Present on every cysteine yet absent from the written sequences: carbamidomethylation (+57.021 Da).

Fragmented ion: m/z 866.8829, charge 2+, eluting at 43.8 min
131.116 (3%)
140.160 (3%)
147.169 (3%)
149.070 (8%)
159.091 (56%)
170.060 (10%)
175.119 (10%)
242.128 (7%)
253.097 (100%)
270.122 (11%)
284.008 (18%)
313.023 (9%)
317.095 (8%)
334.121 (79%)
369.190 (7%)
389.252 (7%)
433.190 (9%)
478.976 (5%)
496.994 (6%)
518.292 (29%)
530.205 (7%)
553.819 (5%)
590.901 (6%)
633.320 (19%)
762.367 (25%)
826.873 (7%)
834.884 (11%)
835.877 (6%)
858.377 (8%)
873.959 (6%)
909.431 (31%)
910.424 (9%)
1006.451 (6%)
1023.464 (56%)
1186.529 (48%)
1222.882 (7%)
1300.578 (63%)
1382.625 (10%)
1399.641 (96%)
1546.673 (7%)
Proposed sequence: WM[Oxidation]VNYNFEDETIR
Assignment confidence: firm, 99%
Chemical formula: C77H109N19O25S; Precursor mass error: -2.9 ppm; Matched intensity: 73%; Bond coverage: 11 of 12; Protein match: 2'-5'-oligoadenylate synthase 2 (OAS2, P29728); Residues: 265-277; Measured neutral mass: 1731.751 Da
Peaks accounted for: imm W (159.09); y1 (175.12); b2-CH4SO (270.12); b2 (334.12); b3-CH4SO (369.19); y3 (389.25); b3 (433.19); y4 (518.29); b4-NH3 (530.21); y5 (633.32); y6 (762.37); precursor-CH4SO++ (834.88); precursor-NH3++ (858.38); y7 (909.43); y8-NH3 (1006.45); y8 (1023.46); y9 (1186.53); y10 (1300.58); y11-NH3 (1382.63); y11 (1399.64); y12 (1546.67)

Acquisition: Origin (species): Homo sapiens. Fragmentation mode: HCD.